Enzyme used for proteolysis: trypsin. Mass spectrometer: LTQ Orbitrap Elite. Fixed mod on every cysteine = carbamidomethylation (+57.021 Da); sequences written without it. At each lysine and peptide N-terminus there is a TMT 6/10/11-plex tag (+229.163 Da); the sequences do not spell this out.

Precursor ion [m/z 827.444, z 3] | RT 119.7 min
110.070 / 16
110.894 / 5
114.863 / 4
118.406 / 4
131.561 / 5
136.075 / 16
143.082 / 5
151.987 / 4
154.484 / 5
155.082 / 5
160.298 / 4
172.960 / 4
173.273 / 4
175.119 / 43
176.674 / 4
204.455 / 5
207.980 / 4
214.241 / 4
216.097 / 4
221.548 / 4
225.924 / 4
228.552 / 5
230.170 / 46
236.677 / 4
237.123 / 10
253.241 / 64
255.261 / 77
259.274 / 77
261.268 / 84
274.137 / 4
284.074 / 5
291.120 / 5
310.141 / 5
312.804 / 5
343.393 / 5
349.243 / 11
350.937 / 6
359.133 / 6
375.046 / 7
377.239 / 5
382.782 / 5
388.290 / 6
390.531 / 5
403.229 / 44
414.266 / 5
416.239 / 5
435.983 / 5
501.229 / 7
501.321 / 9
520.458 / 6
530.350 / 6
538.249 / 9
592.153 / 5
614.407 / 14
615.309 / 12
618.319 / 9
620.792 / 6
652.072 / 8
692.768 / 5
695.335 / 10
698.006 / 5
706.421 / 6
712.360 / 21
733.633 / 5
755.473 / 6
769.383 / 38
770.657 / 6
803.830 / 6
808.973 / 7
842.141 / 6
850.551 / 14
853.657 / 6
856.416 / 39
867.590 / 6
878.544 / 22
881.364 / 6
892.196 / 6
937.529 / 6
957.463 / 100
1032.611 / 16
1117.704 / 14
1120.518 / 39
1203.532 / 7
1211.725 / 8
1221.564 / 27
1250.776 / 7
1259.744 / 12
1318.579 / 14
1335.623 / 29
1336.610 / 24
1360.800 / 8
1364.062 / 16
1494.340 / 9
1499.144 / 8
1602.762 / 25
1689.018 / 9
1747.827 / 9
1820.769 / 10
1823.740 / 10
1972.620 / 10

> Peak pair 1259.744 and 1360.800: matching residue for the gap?
The gap amounts to 101.056; the matching residue is threonine (T) at residue mass 101.048.

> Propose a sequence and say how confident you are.
FKGSPGINTYTSGPPDLDR
Posterior probability: 0.99

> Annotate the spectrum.
136.075  immonium Y
175.119  y1
230.170  intact tag
310.141  PPD internal
349.243  a1
377.239  b1
403.229  y3
501.229  y4-NH3
538.249  PPDLD internal
615.309  y5
695.335  y6-NH3
712.360  y6
769.383  y7
850.551  a4
856.416  y8
878.544  b4
957.463  y9
1032.611  b6
1120.518  y10
1221.564  y11
1259.744  b8
1318.579  y12-NH3
1335.623  y12
1360.800  b9
1602.762  y15

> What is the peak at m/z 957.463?
That's y9 at m/z 957.463, in other words the last 9 residues (TSGPPDLDR), charge 1+.

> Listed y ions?
y1, y3, y5, y6, y7, y8, y9, y10, y11, y12 and y15.

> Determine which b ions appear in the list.
b1, b4, b6, b8 and b9.